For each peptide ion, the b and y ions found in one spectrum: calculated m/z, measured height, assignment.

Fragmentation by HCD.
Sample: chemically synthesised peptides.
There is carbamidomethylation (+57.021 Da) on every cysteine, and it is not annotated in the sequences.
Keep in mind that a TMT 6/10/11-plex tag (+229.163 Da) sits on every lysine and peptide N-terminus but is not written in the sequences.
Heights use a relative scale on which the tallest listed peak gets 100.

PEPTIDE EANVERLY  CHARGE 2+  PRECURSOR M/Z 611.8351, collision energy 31
182.081 / 16 <y1>
295.165 / 11 <y2>
359.213 / 22 <b1>
430.250 / 11 <b2>
451.266 / 33 <y3>
464.756 / 100 <b6++>
521.298 / 34 <b7++>
544.293 / 32 <b3>
580.309 / 10 <y4>
643.361 / 55 <b4>
679.377 / 5 <y5>
772.404 / 50 <b5>
793.420 / 13 <y6>
864.457 / 48 <y7>

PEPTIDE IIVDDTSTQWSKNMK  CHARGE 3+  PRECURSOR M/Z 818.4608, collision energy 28
343.254 / 100 <b1>
376.276 / 71 <y1>
456.338 / 58 <b2>
489.812 / 8 <y4++>
507.316 / 17 <y2>
533.328 / 17 <y5++>
555.407 / 21 <b3>
621.359 / 29 <y3>
626.368 / 29 <y6++>
670.434 / 42 <b4>
690.397 / 17 <y7++>
740.921 / 17 <y8++>
784.437 / 12 <y9++>
785.461 / 54 <b5>
834.961 / 58 <y10++>
886.508 / 17 <b6>
892.474 / 46 <y11++>
917.012 / 8 <b12++>
949.988 / 25 <y12++>
973.540 / 17 <b7>
974.033 / 17 <b13++>
978.617 / 8 <y4>
999.522 / 42 <y13++>
1039.553 / 8 <b14++>
1056.064 / 58 <y14++>
1065.649 / 29 <y5>
1074.588 / 8 <b8>
1202.647 / 17 <b9>
1251.728 / 21 <y6>
1379.787 / 4 <y7>
1388.726 / 8 <b10>
1475.758 / 4 <b11>

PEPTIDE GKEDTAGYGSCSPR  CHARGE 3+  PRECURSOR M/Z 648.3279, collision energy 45
175.119 / 69 <y1>
272.172 / 40 <y2>
287.192 / 9 <b1>
359.204 / 14 <y3>
444.763 / 100 <b4++>
495.287 / 22 <b5++>
519.234 / 10 <y4>
530.806 / 24 <b6++>
559.316 / 67 <b7++>
606.266 / 7 <y5>
640.848 / 13 <b8++>
663.288 / 22 <y6>
669.359 / 18 <b9++>
826.351 / 8 <y7>
883.373 / 26 <y8>
888.519 / 9 <b4>
954.410 / 19 <y9>
1055.458 / 57 <y10>
1117.625 / 7 <b7>
1170.484 / 12 <y11>

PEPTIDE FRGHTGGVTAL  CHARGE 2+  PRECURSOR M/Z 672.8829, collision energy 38
132.102 / 12 <y1>
203.139 / 18 <y2>
304.187 / 5 <y3>
377.239 / 3 <b1>
414.738 / 5 <b5++>
443.248 / 14 <b6++>
471.759 / 100 <b7++>
521.293 / 87 <b8++>
533.340 / 7 <b2>
571.817 / 81 <b9++>
607.336 / 40 <b10++>
727.420 / 7 <b4>
755.405 / 1 <y8>
812.426 / 3 <y9>
885.489 / 2 <b6>
942.511 / 9 <b7>
1041.579 / 6 <b8>
1142.627 / 2 <b9>